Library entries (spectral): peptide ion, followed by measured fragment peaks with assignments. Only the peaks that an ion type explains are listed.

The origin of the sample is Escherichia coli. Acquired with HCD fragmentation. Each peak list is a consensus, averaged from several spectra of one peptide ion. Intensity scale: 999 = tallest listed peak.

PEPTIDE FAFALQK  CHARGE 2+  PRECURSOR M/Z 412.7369
m/z=101.071; h=34; ion=immonium Q
m/z=120.081; h=999; ion=immonium F
m/z=129.102; h=61; ion=y1-H2O
m/z=130.086; h=29; ion=y1-NH3
m/z=147.113; h=50; ion=y1
m/z=157.134; h=25; ion=AL-CO internal
m/z=185.129; h=29; ion=AL internal
m/z=191.118; h=265; ion=a2
m/z=219.113; h=242; ion=b2
m/z=242.150; h=55; ion=LQ internal
m/z=257.161; h=88; ion=y2-H2O
m/z=258.145; h=148; ion=y2-NH3
m/z=275.172; h=81; ion=y2
m/z=290.150; h=114; ion=AFA internal
m/z=313.187; h=21; ion=ALQ internal
m/z=332.197; h=30; ion=FAL internal
m/z=366.180; h=13; ion=b3
m/z=388.256; h=68; ion=y3
m/z=403.234; h=16; ion=AFAL internal
m/z=459.293; h=64; ion=y4
m/z=606.361; h=57; ion=y5
m/z=677.397; h=38; ion=y6
Probability: 0.99

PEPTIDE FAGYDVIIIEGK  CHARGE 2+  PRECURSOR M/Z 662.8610
m/z=120.081; h=999; ion=immonium F
m/z=129.103; h=154; ion=y1-H2O
m/z=130.087; h=57; ion=y1-NH3
m/z=136.076; h=229; ion=immonium Y
m/z=147.113; h=92; ion=y1
m/z=186.124; h=55; ion=y2-H2O
m/z=187.108; h=60; ion=y2-NH3
m/z=191.118; h=409; ion=a2
m/z=204.134; h=136; ion=y2
m/z=215.139; h=120; ion=IE-CO internal
m/z=219.113; h=246; ion=b2
m/z=227.176; h=60; ion=II internal
m/z=243.134; h=55; ion=IE internal
m/z=276.134; h=135; ion=b3
m/z=315.167; h=85; ion=y3-H2O
m/z=328.187; h=89; ion=DVI internal
m/z=333.177; h=97; ion=y3
m/z=336.119; h=60; ion=GYD internal
m/z=435.187; h=65; ion=GYDV internal
m/z=446.263; h=145; ion=y4
m/z=559.348; h=110; ion=y5
m/z=672.431; h=98; ion=y6
m/z=886.527; h=99; ion=y8
m/z=1106.614; h=121; ion=y10
Probability: 0.99

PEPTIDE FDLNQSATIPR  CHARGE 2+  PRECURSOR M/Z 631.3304
m/z=120.081; h=999; ion=immonium F
m/z=175.119; h=436; ion=y1
m/z=197.129; h=134; ion=TI-H2O internal
m/z=215.139; h=108; ion=TI internal
m/z=228.135; h=140; ion=LN internal
m/z=235.108; h=247; ion=a2
m/z=243.109; h=115; ion=NQ internal
m/z=255.145; h=218; ion=y2-NH3
m/z=263.103; h=493; ion=b2
m/z=272.172; h=821; ion=y2
m/z=385.258; h=129; ion=y3
m/z=486.306; h=256; ion=y4
m/z=557.342; h=412; ion=y5
m/z=644.373; h=823; ion=y6
m/z=755.405; h=136; ion=y7-NH3
m/z=772.431; h=450; ion=y7
m/z=869.451; h=131; ion=y8-NH3
m/z=886.477; h=525; ion=y8
m/z=999.566; h=170; ion=y9
Probability: 0.99

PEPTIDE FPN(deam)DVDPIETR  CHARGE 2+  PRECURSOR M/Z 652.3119
m/z=102.055; h=76; ion=immonium E
m/z=120.081; h=661; ion=immonium F
m/z=175.119; h=263; ion=y1
m/z=217.134; h=349; ion=a2
m/z=245.129; h=156; ion=b2
m/z=276.167; h=331; ion=y2
m/z=328.114; h=230; ion=PN(deam)D internal
m/z=360.155; h=109; ion=b3
m/z=475.182; h=60; ion=b4
m/z=578.778; h=809; ion=y10^2+
m/z=615.346; h=999; ion=y5
m/z=689.277; h=77; ion=b6
m/z=730.373; h=208; ion=y6
m/z=829.441; h=148; ion=y7
m/z=944.469; h=151; ion=y8
m/z=1059.495; h=430; ion=y9
Probability: 0.99

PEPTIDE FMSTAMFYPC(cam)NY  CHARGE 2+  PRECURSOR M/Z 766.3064
m/z=120.081; h=359; ion=immonium F
m/z=133.043; h=107; ion=immonium C(cam)
m/z=136.076; h=620; ion=immonium Y
m/z=182.081; h=131; ion=y1
m/z=230.096; h=336; ion=PC(cam)-CO internal
m/z=251.121; h=398; ion=a2
m/z=258.090; h=895; ion=PC(cam) internal
m/z=275.080; h=164; ion=C(cam)N internal
m/z=279.097; h=143; ion=y2-NH3
m/z=279.116; h=218; ion=b2
m/z=296.124; h=142; ion=y2
m/z=311.138; h=91; ion=FY internal
m/z=350.153; h=144; ion=AMF internal
m/z=372.133; h=350; ion=PC(cam)N internal
m/z=421.153; h=89; ion=YPC(cam) internal
m/z=439.127; h=142; ion=y3-NH3
m/z=456.154; h=222; ion=y3
m/z=520.222; h=153; ion=b5-H2O
m/z=535.196; h=83; ion=y4-H2O
m/z=536.180; h=274; ion=y4-NH3
m/z=538.232; h=88; ion=b5
m/z=553.207; h=999; ion=y4
m/z=716.270; h=252; ion=y5
Probability: 0.99